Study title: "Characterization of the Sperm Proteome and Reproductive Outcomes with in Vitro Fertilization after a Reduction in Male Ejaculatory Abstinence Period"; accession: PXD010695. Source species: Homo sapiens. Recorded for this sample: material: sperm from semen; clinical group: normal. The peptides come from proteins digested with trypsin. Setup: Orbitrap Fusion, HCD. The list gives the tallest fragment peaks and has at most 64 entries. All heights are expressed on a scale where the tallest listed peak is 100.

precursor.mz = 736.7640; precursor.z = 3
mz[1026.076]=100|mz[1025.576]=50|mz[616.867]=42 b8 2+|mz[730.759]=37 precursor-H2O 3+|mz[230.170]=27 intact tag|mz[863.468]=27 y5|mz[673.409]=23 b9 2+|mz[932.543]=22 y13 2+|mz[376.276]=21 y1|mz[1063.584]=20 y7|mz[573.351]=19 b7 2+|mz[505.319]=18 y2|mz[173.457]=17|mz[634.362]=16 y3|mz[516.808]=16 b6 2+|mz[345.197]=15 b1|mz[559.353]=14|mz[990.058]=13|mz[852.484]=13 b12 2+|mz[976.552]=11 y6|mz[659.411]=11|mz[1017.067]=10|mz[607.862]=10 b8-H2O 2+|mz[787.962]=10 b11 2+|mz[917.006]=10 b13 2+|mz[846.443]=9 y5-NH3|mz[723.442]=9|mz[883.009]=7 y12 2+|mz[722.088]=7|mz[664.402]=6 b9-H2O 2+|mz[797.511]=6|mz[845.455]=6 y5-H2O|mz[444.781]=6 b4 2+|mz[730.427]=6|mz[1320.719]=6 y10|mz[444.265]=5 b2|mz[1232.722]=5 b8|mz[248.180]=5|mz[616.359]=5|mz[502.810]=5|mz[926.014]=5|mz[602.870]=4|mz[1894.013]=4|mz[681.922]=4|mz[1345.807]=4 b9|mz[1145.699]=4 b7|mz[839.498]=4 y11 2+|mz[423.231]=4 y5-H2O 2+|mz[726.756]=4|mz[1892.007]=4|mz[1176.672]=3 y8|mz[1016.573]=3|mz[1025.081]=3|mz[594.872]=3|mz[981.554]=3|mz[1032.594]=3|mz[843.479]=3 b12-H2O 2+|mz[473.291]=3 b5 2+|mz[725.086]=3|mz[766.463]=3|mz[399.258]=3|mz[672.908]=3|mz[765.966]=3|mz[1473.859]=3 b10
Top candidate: [+229.1629]-DVSK[+229.1629]GSISIQTEEK[+229.1629] - 99%
Share of listed intensity explained: 58%; Backbone bonds with an ion: 13 of 13; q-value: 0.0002; Organism: Homo sapiens; Order not fixed by the main ion series: none